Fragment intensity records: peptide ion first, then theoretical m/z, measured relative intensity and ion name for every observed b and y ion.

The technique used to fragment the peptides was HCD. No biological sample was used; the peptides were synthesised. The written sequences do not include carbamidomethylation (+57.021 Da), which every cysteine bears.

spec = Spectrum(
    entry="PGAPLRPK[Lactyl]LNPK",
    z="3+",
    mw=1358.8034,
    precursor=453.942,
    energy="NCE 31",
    mz_values=[147.113,155.081,226.119,244.166,296.682,323.171,345.208,358.208,384.734,436.255,445.266,462.785,471.293,501.808,519.327,558.830,567.853,592.357,603.372,631.883,671.409,689.409,768.461,1002.609,1037.647,1116.652,1134.699],
    intensity_values=[453,401,222,395,32,44,13,30,82,90,181,25,6,85,27,145,292,18,201,999,77,5,219,4,1,15,2],
    assignment=["y1","b2","b3","y2","b6++","b4","b7++","y3","y6++","b5","b8++","y7++","y4","b9++","y8++","b10++","y9++","b6","y10++","y11++","y5","b7","y6","b9","y8","b10","y9"]
)

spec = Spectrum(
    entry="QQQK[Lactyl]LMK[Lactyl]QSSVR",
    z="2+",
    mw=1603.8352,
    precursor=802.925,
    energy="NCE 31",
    mz_values=[175.119,257.124,274.187,361.219,385.183,448.251,454.237,576.310,585.299,610.837,674.866,738.896,776.426,829.424,907.467,1020.551,1029.540,1220.667,1348.725],
    intensity_values=[313,268,102,106,260,462,8,350,95,112,27,63,436,6,999,991,21,390,363],
    assignment=["y1","b2","y2","y3","b3","y4","y7++","y5","b4","y9++","y10++","y11++","y6","b6","y7","y8","b7","y9","y10"]
)

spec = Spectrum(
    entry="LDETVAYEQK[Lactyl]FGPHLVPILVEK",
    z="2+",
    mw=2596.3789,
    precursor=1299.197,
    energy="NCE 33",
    mz_values=[147.113,229.118,276.155,358.161,375.224,459.209,488.308,698.445,797.513,910.597,1144.709,1201.730,1348.799,1548.915,1800.880,1806.016,1899.949,1969.079],
    intensity_values=[216,318,230,158,293,146,336,999,132,71,111,282,132,85,104,105,132,98],
    assignment=["y1","b2","y2","b3","y3","b4","y4","y6","y7","y8","y10","y11","y12","y13","b15","y15","b16","y16"]
)

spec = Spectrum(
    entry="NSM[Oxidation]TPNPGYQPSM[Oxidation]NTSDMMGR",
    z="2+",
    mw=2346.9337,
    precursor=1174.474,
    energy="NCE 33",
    mz_values=[175.119,232.140,349.118,363.181,450.165,494.221,696.280,844.347,911.371,1242.491,1290.542,1370.550,1533.613,1687.687,1898.783],
    intensity_values=[153,171,407,121,429,280,97,242,136,999,104,125,93,319,100],
    assignment=["y1","y2","b3","y3","b4","y4","y6","y15++","y8","y11","b12","y12","y13","y15","y17"]
)

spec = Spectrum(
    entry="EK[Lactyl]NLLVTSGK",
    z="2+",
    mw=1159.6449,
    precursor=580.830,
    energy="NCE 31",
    mz_values=[147.113,204.134,291.166,330.166,392.214,435.750,444.209,491.282,557.293,604.366,670.377,717.451,769.445,831.493,870.493,1031.609],
    intensity_values=[245,448,449,338,999,42,283,572,72,567,15,288,6,866,15,25],
    assignment=["y1","y2","y3","b2","y4","b7++","b3","y5","b4","y6","b5","y7","b6","y8","b7","y9"]
)

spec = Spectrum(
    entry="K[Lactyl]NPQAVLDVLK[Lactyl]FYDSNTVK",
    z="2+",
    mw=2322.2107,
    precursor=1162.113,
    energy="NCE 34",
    mz_values=[147.113,246.181,315.166,347.229,412.219,461.272,540.278,548.304,611.315,663.331,693.369,710.383,823.467,826.394,938.494,973.463,1005.033,1037.563,1150.647,1173.579,1286.663,1385.731,1500.758,1613.842,1712.911,1783.948,1912.006],
    intensity_values=[124,126,999,162,181,236,139,735,327,456,159,273,48,615,29,870,60,49,36,666,574,379,505,554,268,221,37],
    assignment=["y1","y2","b2","y3","b3","y4","b4","y5","b5","y6","y11++","b6","b7","y7","b8","y8","y17++","b9","b10","y9","y10","y11","y12","y13","y14","y15","y16"]
)

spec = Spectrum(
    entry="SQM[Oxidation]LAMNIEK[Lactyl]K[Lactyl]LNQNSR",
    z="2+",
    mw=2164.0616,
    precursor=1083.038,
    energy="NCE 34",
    mz_values=[175.119,216.098,262.151,363.133,376.194,476.217,504.252,547.254,618.295,731.379,931.496,1131.612,1260.654,1373.738,1487.781,1618.822,1689.859,1802.943],
    intensity_values=[623,930,158,931,281,208,299,217,847,712,683,862,999,458,791,780,416,251],
    assignment=["y1","b2","y2","b3","y3","b4","y4","b5","y5","y6","y7","y8","y9","y10","y11","y12","y13","y14"]
)

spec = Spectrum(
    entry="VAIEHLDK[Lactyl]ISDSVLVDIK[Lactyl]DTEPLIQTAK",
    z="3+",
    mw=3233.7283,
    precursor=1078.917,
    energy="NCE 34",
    mz_values=[147.113,171.113,218.150,319.198,413.239,447.256,489.766,546.308,550.298,560.340,589.824,647.338,658.359,663.382,673.424,690.854,740.388,770.477,778.409,796.930,846.464,899.520,960.520,978.525,1000.567,1091.609,1115.594,1178.642,1293.668,1315.710,1380.701,1428.794,1479.769,1543.821,1544.819,1592.853,1642.890,1691.921,1755.974,1806.948,1920.032],
    intensity_values=[125,41,98,244,19,443,172,84,114,209,110,139,35,155,29,297,50,999,179,48,18,138,25,704,353,719,627,103,203,510,235,104,180,270,212,185,93,130,32,93,20],
    assignment=["y1","b2","y2","y3","b4","y4","b8++","b9++","b5","y5","b10++","b11++","y11++","b6","y6","b12++","b13++","y7","b7","b14++","b15++","y8","b17++","b8","y9","b9","y10","b10","b11","y11","b12","y12","b13","y13","b27++","b14","y14","b15","y15","b16","b17"]
)

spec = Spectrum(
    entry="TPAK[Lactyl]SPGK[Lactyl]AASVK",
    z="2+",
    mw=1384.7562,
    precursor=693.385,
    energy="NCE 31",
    mz_values=[147.113,199.108,246.181,270.145,333.213,404.250,415.243,456.245,458.759,470.261,475.287,491.764,527.282,557.293,558.817,570.798,642.862,732.425,829.478,911.483,916.510,982.520,1116.626,1140.589,1187.663],
    intensity_values=[351,318,133,387,137,104,98,260,22,462,100,53,30,262,37,31,511,47,989,28,999,41,237,7,365],
    assignment=["y1","b2","y2","b3","y3","y4","y8++","b8++","y9++","b4","y5","b9++","b10++","b5","y10++","b11++","y12++","y7","y8","b8","y9","b9","y10","b11","y11"]
)

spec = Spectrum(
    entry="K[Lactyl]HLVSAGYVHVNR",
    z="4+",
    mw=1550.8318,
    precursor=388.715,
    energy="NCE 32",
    mz_values=[169.595,175.119,263.145,263.148,282.152,289.162,312.682,338.182,383.216,394.214,422.725,451.266,458.243,501.759,525.289,550.335,624.358,637.367,787.421,844.442],
    intensity_values=[18,999,285,285,48,60,54,458,28,30,515,511,94,254,442,41,84,29,15,60],
    assignment=["b2++","y1","y6+++","y4++","y7+++","y2","y5++","b2","b7++","y6++","y7++","b3","y8++","y9++","y4","b4","y5","b5","y6","y7"]
)

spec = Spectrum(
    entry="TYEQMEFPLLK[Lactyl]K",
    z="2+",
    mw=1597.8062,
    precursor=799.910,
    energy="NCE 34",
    mz_values=[147.113,265.118,347.229,394.161,460.313,573.397,670.450,817.518,946.561,1077.601],
    intensity_values=[817,230,999,66,351,45,281,96,40,40],
    assignment=["y1","b2","y2","b3","y3","y4","y5","y6","y7","y8"]
)

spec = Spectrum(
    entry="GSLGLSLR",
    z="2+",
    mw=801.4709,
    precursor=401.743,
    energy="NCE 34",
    mz_values=[145.061,175.119,258.145,288.203,315.166,373.232,375.235,428.250,515.282,658.425,745.457],
    intensity_values=[47,999,164,846,39,8,46,14,11,25,31],
    assignment=["b2","y1","b3","y2","b4","y7++","y3","b5","b6","y6","y7"]
)

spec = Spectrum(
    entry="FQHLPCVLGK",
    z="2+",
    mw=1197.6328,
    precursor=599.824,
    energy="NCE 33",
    mz_values=[147.113,204.134,276.134,317.218,413.193,416.287,462.260,526.277,576.317,673.370,783.361,786.454,882.429,923.513],
    intensity_values=[220,202,122,104,388,72,221,172,46,999,73,304,61,216],
    assignment=["y1","y2","b2","y3","b3","y4","y8++","b4","y5","y6","b6","y7","b7","y8"]
)